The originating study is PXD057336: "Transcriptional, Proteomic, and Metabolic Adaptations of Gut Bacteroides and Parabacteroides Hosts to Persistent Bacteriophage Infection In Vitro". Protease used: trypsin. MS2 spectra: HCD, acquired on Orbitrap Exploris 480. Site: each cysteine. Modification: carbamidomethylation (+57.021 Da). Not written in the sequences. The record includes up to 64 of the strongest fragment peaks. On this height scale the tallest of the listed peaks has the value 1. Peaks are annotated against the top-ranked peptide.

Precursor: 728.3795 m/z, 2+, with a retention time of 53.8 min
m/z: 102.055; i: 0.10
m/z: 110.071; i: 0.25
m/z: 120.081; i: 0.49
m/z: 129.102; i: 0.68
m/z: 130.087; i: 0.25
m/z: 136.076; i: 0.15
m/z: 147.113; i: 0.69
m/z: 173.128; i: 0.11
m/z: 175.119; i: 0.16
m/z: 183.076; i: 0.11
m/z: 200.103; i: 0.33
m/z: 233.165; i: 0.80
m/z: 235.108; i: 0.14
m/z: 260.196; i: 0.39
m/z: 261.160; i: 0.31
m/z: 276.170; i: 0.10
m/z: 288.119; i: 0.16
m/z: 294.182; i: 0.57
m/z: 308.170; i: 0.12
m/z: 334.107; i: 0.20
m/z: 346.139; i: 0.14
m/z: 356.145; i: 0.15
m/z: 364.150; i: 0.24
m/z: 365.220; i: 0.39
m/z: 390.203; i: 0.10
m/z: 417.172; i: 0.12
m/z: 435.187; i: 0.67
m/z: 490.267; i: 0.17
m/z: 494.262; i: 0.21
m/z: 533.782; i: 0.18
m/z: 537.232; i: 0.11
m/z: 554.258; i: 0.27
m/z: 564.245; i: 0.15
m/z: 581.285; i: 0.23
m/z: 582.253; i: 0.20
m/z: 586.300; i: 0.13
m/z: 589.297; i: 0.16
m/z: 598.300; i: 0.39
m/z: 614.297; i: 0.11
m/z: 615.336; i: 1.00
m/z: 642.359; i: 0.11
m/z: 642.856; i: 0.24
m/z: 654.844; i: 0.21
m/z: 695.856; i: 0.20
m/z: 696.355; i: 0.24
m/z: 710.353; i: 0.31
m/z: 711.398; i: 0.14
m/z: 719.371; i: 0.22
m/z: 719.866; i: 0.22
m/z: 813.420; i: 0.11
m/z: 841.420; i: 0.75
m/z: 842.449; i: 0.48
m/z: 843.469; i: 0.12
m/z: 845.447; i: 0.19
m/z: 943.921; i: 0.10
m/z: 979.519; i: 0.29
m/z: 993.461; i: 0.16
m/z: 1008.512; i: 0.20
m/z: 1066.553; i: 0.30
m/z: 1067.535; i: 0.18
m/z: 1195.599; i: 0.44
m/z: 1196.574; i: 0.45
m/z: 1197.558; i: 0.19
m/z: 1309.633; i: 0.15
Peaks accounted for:
147.113  y1 +K
260.196  y2 +L
615.336  y5 +PEE
979.519  y8 +HNI
490.267  y8++
1066.553  y9 +S
533.782  y9++
1195.599  y10 +E
598.300  y10++
654.844  y11++ +I
261.160  b2 +FI
390.203  b3 +E
614.297  b5 +SH
841.420  b7 +NI
1196.574  b10 +PEE
1309.633  b11 +L
129.102  y1-H2O
130.087  y1-NH3
711.398  y6-NH3
589.297  y10-H2O++
233.165  a2
586.300  a5
813.420  a7
719.371  precursor-H2O++
719.866  precursor-NH3++
356.145  internal PEE
102.055  imm(E)
110.071  imm(H)
120.081  imm(F)
Top hit: FIESHNIPEELK (confidence 99%)
Mods: none; Formula: C66H102N16O21; Calculated monoisotopic mass: 1454.7405 Da; Intensity explained: 56%; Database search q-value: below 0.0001; From protein: N-acetyl-gamma-glutamyl-phosphate reductase (argC, A0A6N2X7L3); Residues: 81-92; Species: Bacteroides intestinalis; Neutral mass: 1454.744 Da; Order taken from the database: N6-I7, P8-E10